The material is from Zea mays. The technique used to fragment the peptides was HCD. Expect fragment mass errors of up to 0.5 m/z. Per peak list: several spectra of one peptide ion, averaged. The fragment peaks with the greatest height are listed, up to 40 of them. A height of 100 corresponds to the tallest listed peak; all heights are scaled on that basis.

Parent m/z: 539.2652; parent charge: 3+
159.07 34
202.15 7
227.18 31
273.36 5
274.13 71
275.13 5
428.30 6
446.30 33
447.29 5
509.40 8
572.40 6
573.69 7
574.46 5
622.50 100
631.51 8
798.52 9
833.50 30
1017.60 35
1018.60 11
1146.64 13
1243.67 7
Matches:
1. SADVPEALDSGKPSDK (prob. 99%)
Mods: none
Molecular formula: C67H110N18O28
Intensity explained: 84%
Backbone bonds with an ion: 8 of 15
Stretches of unproven order: S1-A2, A7-L8, D9-S10, G11-K12, P13-K16
Peak labels:
159.07 34 b2
202.15 7 n/a
227.18 31 n/a
273.36 5 n/a
274.13 71 b3
275.13 5 n/a
428.30 6 y4-H2O
446.30 33 y4
447.29 5 y4 isotope
509.40 8 y10 2+
572.40 6 n/a
573.69 7 y11 2+
574.46 5 n/a
622.50 100 y12 2+
631.51 8 y6
798.52 9 n/a
833.50 30 y8
1017.60 35 y10
1018.60 11 y10 isotope
1146.64 13 y11
1243.67 7 y12